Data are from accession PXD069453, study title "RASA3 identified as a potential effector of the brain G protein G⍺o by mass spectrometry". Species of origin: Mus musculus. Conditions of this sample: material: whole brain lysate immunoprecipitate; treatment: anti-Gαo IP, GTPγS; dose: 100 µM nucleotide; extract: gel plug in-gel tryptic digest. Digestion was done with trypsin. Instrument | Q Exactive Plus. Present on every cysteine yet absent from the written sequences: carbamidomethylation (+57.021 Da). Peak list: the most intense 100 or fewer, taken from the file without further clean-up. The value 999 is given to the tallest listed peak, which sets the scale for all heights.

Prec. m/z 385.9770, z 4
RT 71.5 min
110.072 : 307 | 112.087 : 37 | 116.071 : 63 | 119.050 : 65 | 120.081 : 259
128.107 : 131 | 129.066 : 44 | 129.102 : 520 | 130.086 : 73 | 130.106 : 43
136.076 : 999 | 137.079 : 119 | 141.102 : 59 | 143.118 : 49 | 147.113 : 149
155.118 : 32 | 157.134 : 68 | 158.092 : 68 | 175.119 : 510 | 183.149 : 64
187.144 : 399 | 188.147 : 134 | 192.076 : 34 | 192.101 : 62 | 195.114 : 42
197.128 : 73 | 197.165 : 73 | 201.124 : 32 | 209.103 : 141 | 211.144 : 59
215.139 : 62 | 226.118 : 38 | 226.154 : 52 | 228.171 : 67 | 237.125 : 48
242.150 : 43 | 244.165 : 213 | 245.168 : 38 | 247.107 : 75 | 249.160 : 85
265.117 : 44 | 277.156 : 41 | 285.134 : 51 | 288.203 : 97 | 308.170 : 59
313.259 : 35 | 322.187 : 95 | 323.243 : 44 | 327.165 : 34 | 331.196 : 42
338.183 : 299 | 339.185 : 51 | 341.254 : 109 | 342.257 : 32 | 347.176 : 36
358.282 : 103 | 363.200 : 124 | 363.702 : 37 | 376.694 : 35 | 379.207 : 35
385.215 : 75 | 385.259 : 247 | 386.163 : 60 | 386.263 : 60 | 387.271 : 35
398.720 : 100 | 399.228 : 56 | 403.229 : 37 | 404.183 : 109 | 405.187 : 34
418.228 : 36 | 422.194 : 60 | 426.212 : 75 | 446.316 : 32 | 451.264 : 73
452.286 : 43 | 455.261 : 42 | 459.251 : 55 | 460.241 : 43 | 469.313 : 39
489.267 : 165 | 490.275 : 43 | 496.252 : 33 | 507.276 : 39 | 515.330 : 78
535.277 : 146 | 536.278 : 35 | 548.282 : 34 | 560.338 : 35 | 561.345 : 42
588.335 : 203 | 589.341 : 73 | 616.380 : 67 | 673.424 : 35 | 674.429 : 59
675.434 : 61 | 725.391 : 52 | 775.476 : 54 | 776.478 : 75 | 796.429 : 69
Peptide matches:
  KVIQYLAHVASSPK	very strong
Mass error: +1.0 ppm
Intensity explained: 43%
Measured neutral mass: 1539.879 Da
Order not shown by the fragments: K1-V2
Fragment ions:
  110.072 immonium H
  129.102 y1-H2O
  130.086 y1-NH3
  130.106 y1-H2O isotope
  136.076 immonium Y
  137.079 immonium Y isotope
  147.113 y1
  211.144 b2-NH3
  226.154 b4-H2O++
  228.171 b2
  244.165 y2
  245.168 y2 isotope
  308.170 int(AHV)
  313.259 a3
  322.187 int(LAH)
  323.243 b3-H2O
  331.196 y3
  341.254 b3
  342.257 b3 isotope
  363.200 y7++
  363.702 y7++ isotope
  379.207 int(AHVA)
  398.720 y8++
  418.228 y4
  452.286 b4-NH3
  455.261 y9++
  469.313 b4
  489.267 y5
  490.275 y5 isotope
  588.335 y6
  589.341 y6 isotope
  725.391 y7
  796.429 y8